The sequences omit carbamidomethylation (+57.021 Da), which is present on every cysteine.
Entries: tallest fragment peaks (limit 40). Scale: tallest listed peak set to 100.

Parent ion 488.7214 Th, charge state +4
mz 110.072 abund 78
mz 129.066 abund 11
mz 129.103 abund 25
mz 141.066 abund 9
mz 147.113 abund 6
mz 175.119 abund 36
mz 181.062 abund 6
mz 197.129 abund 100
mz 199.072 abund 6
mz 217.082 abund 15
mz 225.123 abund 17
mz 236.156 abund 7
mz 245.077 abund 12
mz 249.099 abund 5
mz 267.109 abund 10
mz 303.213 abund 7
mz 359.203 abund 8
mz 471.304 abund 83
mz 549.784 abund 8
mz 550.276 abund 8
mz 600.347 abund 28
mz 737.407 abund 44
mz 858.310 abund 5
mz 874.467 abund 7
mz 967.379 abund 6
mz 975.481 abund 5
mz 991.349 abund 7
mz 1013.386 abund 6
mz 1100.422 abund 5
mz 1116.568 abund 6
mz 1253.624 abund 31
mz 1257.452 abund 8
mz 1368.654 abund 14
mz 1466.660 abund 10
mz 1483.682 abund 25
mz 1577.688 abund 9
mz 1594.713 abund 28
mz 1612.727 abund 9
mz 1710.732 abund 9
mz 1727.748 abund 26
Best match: (pyro)-QLDEDDHQNHHEPAKR
Match probability: 99%
PTMs: cyclisation to pyroglutamate on the N-terminus | Chemical formula: C80H118N28O30 | Share of listed intensity explained: 84% | Bond coverage: 12 of 15
Matched peaks:
110.072	Imm-H
175.119	y1
197.129	a2
217.082	int DE-CO
225.123	b2
236.156	y4^2
245.077	int DE
249.099	int HE-H2O
267.109	int HE
303.213	y2
471.304	y4
549.784	y9-H2O^2
550.276	y9-NH3^2
600.347	y5
737.407	y6
874.467	y7
1116.568	y9
1253.624	y10
1368.654	y11
1466.660	y12-NH3
1483.682	y12
1594.713	y13-H2O
1612.727	y13
1710.732	y14-NH3
1727.748	y14

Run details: Species in the dataset: Spodoptera frugiperda and Trichoplusia ni. Sample details: strain: Sf21; material: cells; extract: tryptic peptides, high pH reversed-phase prefractionated; method: MaxQuant Andromeda peak list, HCD FTMS. Proteolytic enzyme: trypsin. Where isotope peaks gave a fragment's charge, it was converted to its singly charged m/z.